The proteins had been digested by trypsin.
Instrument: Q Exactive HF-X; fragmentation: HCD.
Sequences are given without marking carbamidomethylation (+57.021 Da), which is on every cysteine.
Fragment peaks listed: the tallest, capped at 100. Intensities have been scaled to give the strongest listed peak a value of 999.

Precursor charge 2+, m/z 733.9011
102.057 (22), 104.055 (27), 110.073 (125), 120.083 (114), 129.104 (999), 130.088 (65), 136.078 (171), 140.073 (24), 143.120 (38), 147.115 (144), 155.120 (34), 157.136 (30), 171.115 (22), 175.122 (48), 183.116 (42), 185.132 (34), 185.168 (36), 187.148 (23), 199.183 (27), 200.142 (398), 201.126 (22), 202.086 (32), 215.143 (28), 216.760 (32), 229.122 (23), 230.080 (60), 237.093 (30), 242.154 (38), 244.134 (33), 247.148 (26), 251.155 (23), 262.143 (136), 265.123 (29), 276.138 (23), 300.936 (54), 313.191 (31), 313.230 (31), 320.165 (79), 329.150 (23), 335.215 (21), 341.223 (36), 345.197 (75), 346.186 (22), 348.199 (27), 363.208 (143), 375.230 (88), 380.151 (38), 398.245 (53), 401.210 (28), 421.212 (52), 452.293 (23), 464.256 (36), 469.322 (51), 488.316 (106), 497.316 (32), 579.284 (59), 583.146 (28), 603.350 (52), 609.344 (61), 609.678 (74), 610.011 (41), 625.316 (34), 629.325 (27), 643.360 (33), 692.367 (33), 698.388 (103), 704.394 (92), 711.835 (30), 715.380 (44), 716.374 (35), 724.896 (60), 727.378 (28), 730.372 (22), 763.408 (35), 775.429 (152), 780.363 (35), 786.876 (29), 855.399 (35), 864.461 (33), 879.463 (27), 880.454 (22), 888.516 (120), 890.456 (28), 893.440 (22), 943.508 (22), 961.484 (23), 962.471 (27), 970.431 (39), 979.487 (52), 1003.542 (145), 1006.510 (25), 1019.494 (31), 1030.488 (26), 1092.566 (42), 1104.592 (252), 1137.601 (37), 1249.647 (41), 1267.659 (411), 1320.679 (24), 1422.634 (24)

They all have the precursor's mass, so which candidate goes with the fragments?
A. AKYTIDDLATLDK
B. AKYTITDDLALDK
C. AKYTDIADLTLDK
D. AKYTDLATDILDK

D: AKYTDLATDILDK. Per candidate, the matched b and y ions number 14 for A, 12 for B, 17 for C and 20 for D.

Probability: 0.99
Peak assignments: 147.115 (y1) | 262.143 (y2) | 375.230 (y3) | 488.316 (y4) | 603.350 (y5) | 704.394 (y6) | 775.429 (y7) | 888.516 (y8) | 1003.542 (y9) | 1104.592 (y10) | 1267.659 (y11) | 698.388 (y12 2+) | 200.142 (b2) | 363.208 (b3) | 464.256 (b4) | 579.284 (b5) | 692.367 (b6) | 763.408 (b7) | 864.461 (b8) | 979.487 (b9) | 1092.566 (b10) | 1320.679 (b12) | 129.104 (y1-H2O) | 130.088 (y1-NH3) | 244.134 (y2-H2O) | 1249.647 (y11-H2O) | 183.116 (b2-NH3) | 345.197 (b3-H2O) | 961.484 (b9-H2O) | 962.471 (b9-NH3) | 335.215 (a3) | 724.896 (parent-H2O 2+) | 157.136 (internal LA-CO) | 185.132 (internal LA) | 201.126 (internal DL-CO) | 229.122 (internal DL) | 265.123 (internal YT) | 380.151 (internal YTD) | 401.210 (internal TDLA) | 136.078 (Y immonium)